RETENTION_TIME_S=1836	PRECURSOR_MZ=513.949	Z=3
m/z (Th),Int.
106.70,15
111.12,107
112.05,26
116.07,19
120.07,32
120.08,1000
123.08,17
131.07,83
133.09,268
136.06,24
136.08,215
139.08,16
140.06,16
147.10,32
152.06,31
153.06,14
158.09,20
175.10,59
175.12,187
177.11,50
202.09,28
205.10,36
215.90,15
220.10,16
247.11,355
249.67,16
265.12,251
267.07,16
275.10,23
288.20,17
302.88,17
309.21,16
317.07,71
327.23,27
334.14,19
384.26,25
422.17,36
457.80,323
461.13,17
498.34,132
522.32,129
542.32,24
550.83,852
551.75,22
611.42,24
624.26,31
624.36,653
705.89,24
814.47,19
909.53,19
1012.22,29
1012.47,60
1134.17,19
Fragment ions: 175.12 (y1+); 288.20 (y2+); 498.34 (y4+); 249.67 (y4++); 611.42 (y5+); 384.26 (y6++); 457.80 (y7++); 522.32 (y8++); 550.83 (y9++); 624.36 (y10++); 705.89 (y11++); 158.09 (y1-NH3+); 275.10 (b2-H2O+); 422.17 (b3-H2O+); 265.12 (a2+); 205.10 (int. FG); 334.14 (int. FGE); 120.08 (F immonium); 136.08 (Y immonium)
Proposed peptide: EYFGEFRLPLLR
Confidence in the match: 99%
Bond coverage: 10 of 11
Source protein: TonB-dependent outer membrane receptor ChvT (chvT, A0A0H3CCA6)
Location: 694-705
Protein's organism: Caulobacter vibrioides

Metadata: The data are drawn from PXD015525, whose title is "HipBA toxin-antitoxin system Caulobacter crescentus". In terms of species, the sample is from Caulobacter vibrioides NA1000. Recorded for this sample: strain: NA1000; material: cells; genotype: wild type; time: exponential phase; medium: PYE; extract: SCX fraction, IMAC phosphopeptide enrichment. enzyme=trypsin. Instrument and fragmentation method: Q Exactive, HCD.